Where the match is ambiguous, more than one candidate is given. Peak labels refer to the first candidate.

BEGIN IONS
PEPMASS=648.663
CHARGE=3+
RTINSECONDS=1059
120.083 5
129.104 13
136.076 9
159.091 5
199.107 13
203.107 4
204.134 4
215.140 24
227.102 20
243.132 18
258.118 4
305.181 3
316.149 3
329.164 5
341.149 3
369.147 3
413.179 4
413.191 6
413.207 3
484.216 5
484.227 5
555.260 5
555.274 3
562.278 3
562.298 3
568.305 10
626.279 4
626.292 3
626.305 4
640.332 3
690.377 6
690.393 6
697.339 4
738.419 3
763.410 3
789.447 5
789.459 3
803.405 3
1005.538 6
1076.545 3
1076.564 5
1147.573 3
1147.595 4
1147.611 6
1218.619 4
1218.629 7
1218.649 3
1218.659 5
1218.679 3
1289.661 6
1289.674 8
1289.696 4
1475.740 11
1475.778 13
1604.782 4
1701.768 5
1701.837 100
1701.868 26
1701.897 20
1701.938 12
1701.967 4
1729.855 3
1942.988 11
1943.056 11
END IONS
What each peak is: y2 at 204.134, y3 at 305.181, y5 at 562.278, y6 at 690.377, y7 at 789.447, y9 at 1005.538, y10 at 1076.564, y11 at 1147.595, y12 at 1218.629, y13 at 1289.674, y14 at 1475.740, y15 at 1604.782, y16 at 1701.837, b2 at 243.132, a2 at 215.140, int(EP-CO) at 199.107, int(EP) at 227.102, int(SEV) at 316.149, int(PEW) at 413.179, int(PEWA) at 484.216, int(PEWAAA) at 626.292, Imm-W at 159.091
Leading candidate: LEPEWAAAASEVKEQTKG
Certainty: 0.99
Mods: none; Chemical formula: C85H134N22O30; Explained intensity: 50%; Bonds covered: 13 of 17; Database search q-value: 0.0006; Protein's organism: Homo sapiens; Precursor neutral mass: 1942.967 Da

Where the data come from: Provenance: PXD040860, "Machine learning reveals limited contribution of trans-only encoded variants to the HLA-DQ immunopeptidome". Organism of origin: Homo sapiens. Sample conditions: run type: fraction series; strain: IHW09090; material: HLA-homozygous B lymphoblastoid cells; medium: RPMI with 15% fetal bovine serum and sodium pyruvate; extract: HLA-DQ-bound peptides (SPVL3 antibody affinity eluate); fraction: RP-HPLC fraction 22. The workflow contained no protease digestion step. Which instrument? TripleTOF 5600.